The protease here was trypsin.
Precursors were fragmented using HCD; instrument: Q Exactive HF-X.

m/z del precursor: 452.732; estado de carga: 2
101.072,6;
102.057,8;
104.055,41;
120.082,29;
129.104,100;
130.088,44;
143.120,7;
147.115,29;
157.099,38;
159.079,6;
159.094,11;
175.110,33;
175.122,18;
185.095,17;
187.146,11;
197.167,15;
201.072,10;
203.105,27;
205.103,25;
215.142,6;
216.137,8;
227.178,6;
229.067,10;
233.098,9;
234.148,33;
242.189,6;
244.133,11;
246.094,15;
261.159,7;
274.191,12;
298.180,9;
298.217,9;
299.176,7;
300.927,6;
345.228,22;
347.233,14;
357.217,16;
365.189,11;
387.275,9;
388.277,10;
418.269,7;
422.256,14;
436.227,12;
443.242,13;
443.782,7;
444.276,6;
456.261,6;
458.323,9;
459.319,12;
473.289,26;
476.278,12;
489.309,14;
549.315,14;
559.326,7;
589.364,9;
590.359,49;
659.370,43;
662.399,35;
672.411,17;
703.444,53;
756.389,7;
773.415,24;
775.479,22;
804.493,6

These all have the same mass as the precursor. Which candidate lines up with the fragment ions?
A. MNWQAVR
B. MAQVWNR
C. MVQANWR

A. b and y ions with a match: 7 for A, 2 for B and 2 for C.

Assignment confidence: confident, 99%
Ion assignments:
175.122 y1+
274.191 y2+
345.228 y3+
473.289 y4+
659.370 y5+
773.415 y6+
246.094 b2+
456.261 y4-NH3+
756.389 y6-NH3+
229.067 b2-NH3+
299.176 internal QAV
101.072 Q immonium
104.055 M immonium
159.094 W immonium
Probably co-isolated: TTLTAAISK/2 at m/z 453.27, with y1+ 147.115, b2+ 203.105, y2+ 234.148, y3+ 347.233, y4+ 418.269, y5+ 489.309, y6+ 590.359, y7+ 703.444, y8+ 804.493